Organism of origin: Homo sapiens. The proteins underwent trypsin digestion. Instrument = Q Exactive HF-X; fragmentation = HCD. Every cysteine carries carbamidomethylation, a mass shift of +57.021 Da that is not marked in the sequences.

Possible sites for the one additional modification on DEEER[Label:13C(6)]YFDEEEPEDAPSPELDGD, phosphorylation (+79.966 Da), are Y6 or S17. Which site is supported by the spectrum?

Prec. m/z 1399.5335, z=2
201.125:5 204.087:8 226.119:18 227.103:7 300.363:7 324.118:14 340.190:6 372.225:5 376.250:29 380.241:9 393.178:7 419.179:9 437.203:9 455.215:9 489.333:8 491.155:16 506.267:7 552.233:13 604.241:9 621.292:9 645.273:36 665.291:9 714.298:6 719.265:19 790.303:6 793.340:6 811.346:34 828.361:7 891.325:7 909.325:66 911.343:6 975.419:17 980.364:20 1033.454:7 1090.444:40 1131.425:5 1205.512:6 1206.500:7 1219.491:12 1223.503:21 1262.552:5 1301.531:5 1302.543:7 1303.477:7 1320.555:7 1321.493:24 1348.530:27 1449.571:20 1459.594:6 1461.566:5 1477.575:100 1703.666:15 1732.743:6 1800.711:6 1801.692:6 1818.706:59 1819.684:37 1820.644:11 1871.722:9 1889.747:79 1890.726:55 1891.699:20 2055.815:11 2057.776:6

The signal assigned to y(8) at 909.325, b(11) at 1477.575 and b(15) at 1889.747 is compatible with S17 and not with Y6. Answer: S17 (DEEER[Label:13C(6)]YFDEEEPEDAPS[Phospho]PELDGD).

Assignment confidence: confident
Ions assigned:
mz,ion
1477.575,b(11)
1889.747,b(15)
909.325,y(8)
1818.706,b(14)
1090.444,b(8)
645.273,y(6)
811.346,y(8)-98
1348.530,b(10)
1321.493,y(12)
1223.503,y(12)-98
980.364,y(9)
1449.571,a(11)
719.265,internal PS[Phospho]PELD
975.419,b(7)
491.155,internal PS[Phospho]PE
1703.666,b(13)
1219.491,b(9)
2055.815,b(17)-98
1871.722,b(15)-18
604.241,internal PS[Phospho]PEL
665.291,b(5)
455.215,internal PELD
419.179,y(4)
891.325,y(8)-18
1303.477,y(12)-18
227.103,internal EP
828.361,b(6)
1801.692,b(14)-17
340.190,internal PEL
714.298,y(7)-98
1800.711,b(14)-18